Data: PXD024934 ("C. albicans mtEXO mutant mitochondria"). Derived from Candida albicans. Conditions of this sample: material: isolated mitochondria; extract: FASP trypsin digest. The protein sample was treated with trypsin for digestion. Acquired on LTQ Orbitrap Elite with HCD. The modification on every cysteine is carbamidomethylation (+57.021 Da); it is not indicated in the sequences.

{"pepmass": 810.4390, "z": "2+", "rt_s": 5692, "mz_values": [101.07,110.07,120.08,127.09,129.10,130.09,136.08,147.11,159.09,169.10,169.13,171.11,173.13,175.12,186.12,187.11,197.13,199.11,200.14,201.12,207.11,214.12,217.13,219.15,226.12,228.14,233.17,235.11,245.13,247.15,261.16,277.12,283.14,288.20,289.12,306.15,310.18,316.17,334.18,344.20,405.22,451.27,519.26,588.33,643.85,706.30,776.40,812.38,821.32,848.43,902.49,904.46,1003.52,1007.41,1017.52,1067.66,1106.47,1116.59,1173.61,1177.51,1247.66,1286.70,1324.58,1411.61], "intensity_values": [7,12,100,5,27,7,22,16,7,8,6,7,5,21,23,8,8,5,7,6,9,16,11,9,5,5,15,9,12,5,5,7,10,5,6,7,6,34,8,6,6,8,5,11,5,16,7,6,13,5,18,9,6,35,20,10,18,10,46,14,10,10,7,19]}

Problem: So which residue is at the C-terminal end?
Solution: The residue is arginine (R).

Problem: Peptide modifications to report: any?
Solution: No, nothing to report.

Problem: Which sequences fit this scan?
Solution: VSFIGVDSNLHYIR
Match probability: 99%

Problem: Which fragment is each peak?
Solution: 110.07 is H immonium | 120.08 is F immonium | 136.08 is Y immonium | 169.10 is b2-H2O | 171.11 is internal-IG | 175.12 is y1 | 187.11 is b2 | 200.14 is internal-NL-CO | 207.11 is internal-SF-CO | 228.14 is internal-NL | 233.17 is internal-FI-CO | 235.11 is internal-SF | 261.16 is internal-FI | 288.20 is y2 | 316.17 is b3-H2O | 334.18 is b3 | 405.22 is internal-SFIG | 451.27 is y3 | 588.33 is y4 | 643.85 is y11(2+) | 902.49 is y7 | 1017.52 is y8 | 1116.59 is y9 | 1173.61 is y10 | 1286.70 is y11

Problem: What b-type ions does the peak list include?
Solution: b2 and b3.

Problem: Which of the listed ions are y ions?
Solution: y1, y2, y3, y4, y7, y8, y9, y10 and y11.